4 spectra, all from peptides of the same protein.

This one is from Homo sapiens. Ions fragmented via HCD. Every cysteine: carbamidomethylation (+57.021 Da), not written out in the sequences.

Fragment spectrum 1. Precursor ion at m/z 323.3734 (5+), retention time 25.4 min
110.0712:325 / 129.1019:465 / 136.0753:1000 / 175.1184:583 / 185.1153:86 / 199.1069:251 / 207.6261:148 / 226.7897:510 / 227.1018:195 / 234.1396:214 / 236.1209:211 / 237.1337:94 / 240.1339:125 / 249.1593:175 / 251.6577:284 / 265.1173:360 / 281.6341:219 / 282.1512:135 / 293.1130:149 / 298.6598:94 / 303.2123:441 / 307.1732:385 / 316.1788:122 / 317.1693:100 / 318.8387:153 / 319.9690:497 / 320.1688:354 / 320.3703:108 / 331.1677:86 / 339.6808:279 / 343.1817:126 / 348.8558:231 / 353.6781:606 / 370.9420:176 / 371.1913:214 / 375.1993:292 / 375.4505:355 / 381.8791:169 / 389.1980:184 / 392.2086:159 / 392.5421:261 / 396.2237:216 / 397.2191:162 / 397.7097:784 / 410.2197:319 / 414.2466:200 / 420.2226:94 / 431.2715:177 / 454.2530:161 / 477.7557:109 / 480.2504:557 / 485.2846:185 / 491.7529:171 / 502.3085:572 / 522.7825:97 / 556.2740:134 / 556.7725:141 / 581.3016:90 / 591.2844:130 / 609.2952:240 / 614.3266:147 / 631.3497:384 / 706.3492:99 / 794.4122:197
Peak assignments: imm(H) 110.0712; imm(Y) 136.0753; y1 175.1184; a2 199.1069; y3-NH3++ 207.6261; b2 227.1018; b6+++ 236.1209; int(VH) 237.1337; y4++ 251.6577; int(YE-CO) 265.1173; int(YE) 293.1130; y2 303.2123; y5-H2O++ 307.1732; y5++ 316.1788; p-NH3^5 319.9690; p-NH3^5 isotope 320.1688; p-NH3^5 2nd isotope 320.3703; y8+++ 348.8558; b6++ 353.6781; y9+++ 381.8791; y6-NH3++ 389.1980; y6++ 397.7097; b7++ 410.2197; y3-NH3 414.2466; y10+++ 420.2226; y3 431.2715; y7++ 454.2530; b12+++ 480.2504; y4-NH3 485.2846; b8++ 491.7529; y4 502.3085; y8++ 522.7825; b9++ 556.2740; b9++ isotope 556.7725; y5-NH3 614.3266; y5 631.3497; b6 706.3492; y6 794.4122
Rank 1: PEKDVHIYEAQKR, firm

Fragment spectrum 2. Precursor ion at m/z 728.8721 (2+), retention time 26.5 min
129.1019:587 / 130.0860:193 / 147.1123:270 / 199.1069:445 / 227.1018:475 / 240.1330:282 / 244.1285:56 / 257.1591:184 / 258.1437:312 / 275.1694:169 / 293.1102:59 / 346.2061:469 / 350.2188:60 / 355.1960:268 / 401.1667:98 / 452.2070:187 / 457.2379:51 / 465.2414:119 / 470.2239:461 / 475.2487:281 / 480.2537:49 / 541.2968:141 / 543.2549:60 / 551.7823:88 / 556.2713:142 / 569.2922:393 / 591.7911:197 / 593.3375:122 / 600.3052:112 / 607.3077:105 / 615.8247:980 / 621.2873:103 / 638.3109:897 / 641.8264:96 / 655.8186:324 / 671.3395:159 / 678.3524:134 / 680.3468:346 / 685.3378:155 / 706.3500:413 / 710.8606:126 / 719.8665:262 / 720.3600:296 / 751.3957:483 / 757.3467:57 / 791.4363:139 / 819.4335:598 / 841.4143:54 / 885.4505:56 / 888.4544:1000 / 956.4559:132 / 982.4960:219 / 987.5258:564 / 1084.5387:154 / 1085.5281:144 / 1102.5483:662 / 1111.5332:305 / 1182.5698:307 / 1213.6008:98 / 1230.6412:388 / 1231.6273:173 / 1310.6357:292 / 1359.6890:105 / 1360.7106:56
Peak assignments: y1-H2O 129.1019; y1-NH3 130.0860; y1 147.1123; a2 199.1069; b2 227.1018; int(KD) 244.1285; y2-H2O 257.1591; y2-NH3 258.1437; y2 275.1694; int(YE) 293.1102; y3 346.2061; int(VHI) 350.2188; b3 355.1960; b4-H2O 452.2070; y4-H2O 457.2379; int(DVHI) 465.2414; b4 470.2239; y4 475.2487; int(KDVH) 480.2537; a5 541.2968; int(HIYE) 543.2549; y9++ 551.7823; b9++ 556.2713; b5 569.2922; b10++ 591.7911; y10-NH3++ 607.3077; y10++ 615.8247; y5-NH3 621.2873; y5 638.3109; b11++ 655.8186; y11-H2O++ 671.3395; a6 678.3524; y11++ 680.3468; b6 706.3500; p-H2O++ 719.8665; p-NH3++ 720.3600; y6 751.3957; a7 791.4363; b7 819.4335; y7 888.4544; b8 982.4960; y8 987.5258; y9-H2O 1084.5387; y9-NH3 1085.5281; y9 1102.5483; b9 1111.5332; b10 1182.5698; y10 1230.6412; b11 1310.6357; y11 1359.6890
Rank 1: PEKDVHIYEAQK, firm

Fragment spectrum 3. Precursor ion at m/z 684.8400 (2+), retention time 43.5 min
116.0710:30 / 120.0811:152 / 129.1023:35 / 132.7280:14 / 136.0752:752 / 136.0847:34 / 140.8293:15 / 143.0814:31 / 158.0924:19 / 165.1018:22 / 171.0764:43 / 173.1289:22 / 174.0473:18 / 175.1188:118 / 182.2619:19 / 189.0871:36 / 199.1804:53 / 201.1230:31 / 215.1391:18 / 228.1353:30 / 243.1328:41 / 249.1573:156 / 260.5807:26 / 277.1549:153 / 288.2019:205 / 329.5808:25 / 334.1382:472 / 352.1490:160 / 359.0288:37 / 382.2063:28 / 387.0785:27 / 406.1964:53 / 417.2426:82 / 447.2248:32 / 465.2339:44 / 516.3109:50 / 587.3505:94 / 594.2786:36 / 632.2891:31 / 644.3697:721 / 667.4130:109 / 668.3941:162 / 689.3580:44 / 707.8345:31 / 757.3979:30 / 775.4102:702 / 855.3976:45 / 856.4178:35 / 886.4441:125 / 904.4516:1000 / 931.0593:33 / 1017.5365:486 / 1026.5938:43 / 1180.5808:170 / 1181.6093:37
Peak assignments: imm(Y) 136.0752; y1-NH3 158.0924; b2-H2O 171.0764; y1 175.1188; b2 189.0871; int(LE-CO) 215.1391; int(GAV) 228.1353; int(LE) 243.1328; int(YL-CO) 249.1573; int(YL) 277.1549; y2 288.2019; b3-H2O 334.1382; b3 352.1490; int(YLE) 406.1964; y3 417.2426; b4-H2O 447.2248; b4 465.2339; y4 516.3109; y5 587.3505; b5 594.2786; y6 644.3697; y7-H2O 757.3979; y7 775.4102; y8-H2O 886.4441; y8 904.4516; y9 1017.5365; y10 1180.5808
Rank 1: STYLEMGAVELR, firm

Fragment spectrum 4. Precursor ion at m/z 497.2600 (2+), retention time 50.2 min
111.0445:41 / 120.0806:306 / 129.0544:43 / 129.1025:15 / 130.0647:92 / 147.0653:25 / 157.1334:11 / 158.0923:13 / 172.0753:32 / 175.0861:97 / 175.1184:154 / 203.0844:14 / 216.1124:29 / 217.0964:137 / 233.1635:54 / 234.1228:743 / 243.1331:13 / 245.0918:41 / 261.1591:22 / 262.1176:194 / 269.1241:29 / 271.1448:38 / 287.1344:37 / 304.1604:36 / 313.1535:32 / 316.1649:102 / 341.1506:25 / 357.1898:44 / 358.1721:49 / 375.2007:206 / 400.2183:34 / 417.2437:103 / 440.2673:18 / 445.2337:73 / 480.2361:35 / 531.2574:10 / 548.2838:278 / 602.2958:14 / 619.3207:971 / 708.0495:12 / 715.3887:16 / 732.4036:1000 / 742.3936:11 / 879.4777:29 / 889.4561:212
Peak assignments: imm(F) 120.0806; y1-NH3 158.0923; y1 175.1184; int(AM) 203.0844; int(FL-CO) 233.1635; a2 234.1228; int(LE) 243.1331; b2-NH3 245.0918; int(FL) 261.1591; b2 262.1176; y2-NH3 287.1344; y2 304.1604; int(LAM) 316.1649; b3-H2O 357.1898; b3-NH3 358.1721; b3 375.2007; y3-NH3 400.2183; y3 417.2437; y4-NH3 531.2574; y4 548.2838; y5-NH3 602.2958; y5 619.3207; y6 732.4036; y7 879.4777
Rank 1: NFLAMLER, firm

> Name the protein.
Protein N-lysine methyltransferase METTL21A (METTL21A, Q8WXB1).

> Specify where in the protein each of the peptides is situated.
STYLEMGAVELR (54-65), NFLAMLER (182-189), PEKDVHIYEAQK (200-211), PEKDVHIYEAQKR (200-212).

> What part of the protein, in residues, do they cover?
The coverage comes to 33 of 218 residues, or 15%.